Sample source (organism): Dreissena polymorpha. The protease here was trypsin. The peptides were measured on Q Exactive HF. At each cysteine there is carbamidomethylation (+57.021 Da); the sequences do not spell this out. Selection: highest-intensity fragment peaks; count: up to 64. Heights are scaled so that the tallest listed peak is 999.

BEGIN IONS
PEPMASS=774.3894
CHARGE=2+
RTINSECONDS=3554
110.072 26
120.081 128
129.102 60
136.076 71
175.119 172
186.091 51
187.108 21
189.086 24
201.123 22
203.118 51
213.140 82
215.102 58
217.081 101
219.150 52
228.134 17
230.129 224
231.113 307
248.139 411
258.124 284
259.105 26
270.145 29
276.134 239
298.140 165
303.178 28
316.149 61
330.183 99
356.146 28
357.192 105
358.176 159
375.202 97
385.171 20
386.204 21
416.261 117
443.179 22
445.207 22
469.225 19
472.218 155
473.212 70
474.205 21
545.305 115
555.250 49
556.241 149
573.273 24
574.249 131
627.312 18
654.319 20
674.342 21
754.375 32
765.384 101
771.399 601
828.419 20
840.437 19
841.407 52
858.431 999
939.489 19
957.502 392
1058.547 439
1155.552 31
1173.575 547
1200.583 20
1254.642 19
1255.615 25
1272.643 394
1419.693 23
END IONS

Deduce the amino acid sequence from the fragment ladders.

The uncharged mass of the precursor at m/z 774.3894 (2+) is 1546.764 Da.

y series | from C-terminus | start H2O + H+ (19.018):
y1 175.119: +156.101 = R
y2 303.178: +128.059 = Q
y3 416.261: +113.083 = L/I
y4 545.305: +129.044 = E
y5 674.342: +129.037 = E
y6 771.399: +97.057 = P
y7 858.431: +87.032 = S
y8 957.502: +99.071 = V
y9 1058.547: +101.045 = T
y10 1173.575: +115.028 = D
y11 1272.643: +99.068 = V
Mass difference, last y ion to MH+: 275.13 = a mass that would fit F + Q, or K + M(+15.99)

Reading the b ions from the N-terminus, with a proton (1.007) as the start:
b2 276.134: +275.127 = a mass that would fit F + Q, or K + M(+15.99)
b3 375.202: +99.068 = V

Together the steps give <275.127>VDTVSPEELQR, with each open stretch written as its mass. Mass does not tell L from I, so L stands for either.

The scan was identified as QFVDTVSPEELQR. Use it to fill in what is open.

QF weighs 275.127, for the gap of 275.127.
The peptide's calculated mass is 1546.763 Da.

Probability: 99%
Annotated peaks:
* 120.081 = immonium F
* 175.119 = y1
* 187.108 = internal VS
* 189.086 = internal DT-CO
* 201.123 = internal TV
* 215.102 = internal VD
* 217.081 = internal DT
* 248.139 = a2
* 258.124 = b2-H2O
* 259.105 = b2-NH3
* 276.134 = b2
* 298.140 = internal VDT-H2O
* 303.178 = y2
* 316.149 = internal VDT
* 356.146 = internal PEE
* 357.192 = b3-H2O
* 358.176 = b3-NH3
* 375.202 = b3
* 386.204 = y6^2
* 416.261 = y3
* 443.179 = internal SPEE
* 472.218 = b4-H2O
* 545.305 = y4
* 574.249 = b5-NH3
* 674.342 = y5
* 754.375 = y6-NH3
* 765.384 = precursor-H2O^2
* 771.399 = y6
* 841.407 = y7-NH3
* 858.431 = y7
* 939.489 = y8-H2O
* 957.502 = y8
* 1058.547 = y9
* 1173.575 = y10
* 1254.642 = y11-H2O
* 1255.615 = y11-NH3
* 1272.643 = y11